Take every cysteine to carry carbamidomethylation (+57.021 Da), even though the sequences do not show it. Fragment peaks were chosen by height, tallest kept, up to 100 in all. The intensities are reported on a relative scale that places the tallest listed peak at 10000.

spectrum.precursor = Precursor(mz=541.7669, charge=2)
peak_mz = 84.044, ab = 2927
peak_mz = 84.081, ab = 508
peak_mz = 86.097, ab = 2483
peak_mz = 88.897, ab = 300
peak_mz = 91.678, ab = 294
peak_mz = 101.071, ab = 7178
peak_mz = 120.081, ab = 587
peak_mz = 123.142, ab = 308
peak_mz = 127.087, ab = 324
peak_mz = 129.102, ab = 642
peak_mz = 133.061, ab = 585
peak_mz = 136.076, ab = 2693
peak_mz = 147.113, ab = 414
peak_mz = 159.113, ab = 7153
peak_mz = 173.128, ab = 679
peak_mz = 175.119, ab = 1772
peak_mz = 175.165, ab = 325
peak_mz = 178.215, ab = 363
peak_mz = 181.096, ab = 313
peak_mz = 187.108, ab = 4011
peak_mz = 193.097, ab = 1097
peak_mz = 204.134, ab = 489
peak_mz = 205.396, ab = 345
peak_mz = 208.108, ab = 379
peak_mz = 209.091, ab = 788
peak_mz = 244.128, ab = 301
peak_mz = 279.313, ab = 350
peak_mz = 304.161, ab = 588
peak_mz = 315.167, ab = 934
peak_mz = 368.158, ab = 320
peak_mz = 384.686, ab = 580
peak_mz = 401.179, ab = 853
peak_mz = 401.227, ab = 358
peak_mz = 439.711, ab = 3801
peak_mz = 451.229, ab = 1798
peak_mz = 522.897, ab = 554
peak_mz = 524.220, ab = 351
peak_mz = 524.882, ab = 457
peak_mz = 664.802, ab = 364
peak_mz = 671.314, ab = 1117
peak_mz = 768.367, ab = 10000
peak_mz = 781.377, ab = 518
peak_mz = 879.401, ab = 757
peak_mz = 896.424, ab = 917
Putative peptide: SVQPGYFER
Match confidence: 0.99
PTMs: none | Elemental formula: C49H71N13O15 | Calculated mass: 1081.5193 Da | Mass error: -0.0 ppm | Matched intensity: 76% | Precursor neutral mass: 1081.519 Da
Peak annotations: 84.04 (imm(E-H2O)); 101.07 (imm(Q)); 120.08 (imm(F)); 136.08 (imm(Y)); 159.11 (a2); 175.12 (y1); 187.11 (b2); 304.16 (y2); 315.17 (b3); 368.16 (int GYF); 384.69 (y6(2+)); 439.71 (y7-H2O(2+)); 451.23 (y3); 671.31 (y5); 768.37 (y6); 879.40 (y7-NH3); 896.42 (y7)

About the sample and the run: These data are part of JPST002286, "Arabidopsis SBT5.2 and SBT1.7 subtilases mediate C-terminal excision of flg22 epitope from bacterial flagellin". Sample conditions: organism: Arabidopsis thaliana; strain: Columbia; material: native 2D gel piece of submerged culture medium; genotype: wild type; medium: B5 liquid medium with 1% sucrose; extract: in-gel Lys-C/trypsin digest. Digested with trypsin. The measurements used Q Exactive as the mass spectrometer and HCD for fragmentation.